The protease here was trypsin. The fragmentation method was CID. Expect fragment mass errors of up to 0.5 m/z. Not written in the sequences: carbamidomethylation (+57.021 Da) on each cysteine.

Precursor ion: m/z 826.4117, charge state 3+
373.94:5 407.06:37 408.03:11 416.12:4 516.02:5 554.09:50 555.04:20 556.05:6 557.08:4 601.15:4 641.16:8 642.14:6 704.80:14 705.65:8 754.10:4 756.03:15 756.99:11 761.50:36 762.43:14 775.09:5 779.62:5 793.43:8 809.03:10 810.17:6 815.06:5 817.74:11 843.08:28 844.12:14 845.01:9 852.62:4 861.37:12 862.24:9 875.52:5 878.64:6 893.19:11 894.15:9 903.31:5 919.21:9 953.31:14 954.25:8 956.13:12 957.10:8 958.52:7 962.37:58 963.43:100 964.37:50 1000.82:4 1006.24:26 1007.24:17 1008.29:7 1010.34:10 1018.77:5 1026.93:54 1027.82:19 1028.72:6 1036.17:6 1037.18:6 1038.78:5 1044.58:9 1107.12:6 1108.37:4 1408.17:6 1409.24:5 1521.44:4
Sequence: M[+15.9949]LLYQDIITGDELLSDSFPYK - 99%
PTMs: oxidation on M1
Molecular formula: C113H173N23O37S
Error: +2.0 ppm
Matched intensity: 54%
Cleavages seen: 11 of 20
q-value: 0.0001
Order not shown by the fragments: M1-L3, Y4-I7, G10-E12, P19-K21
Marked peaks: 373.94 [b3] | 407.06 [y3] | 408.03 [y3 M+1] | 554.09 [y4] | 555.04 [y4 M+1] | 641.16 [y5] | 704.80 [b12++] | 756.03 [y6] | 761.50 [b13++] | 817.74 [b14++] | 843.08 [y7] | 844.12 [y7 M+1] | 861.37 [b15++] | 893.19 [b7] | 919.21 [b16++] | 953.31 [b17-H2O++] | 956.13 [y8] | 957.10 [y8 M+1] | 962.37 [b17++] | 1006.24 [b8] | 1007.24 [b8 M+1] | 1026.93 [b18-H2O++] | 1107.12 [b9] | 1521.44 [b13]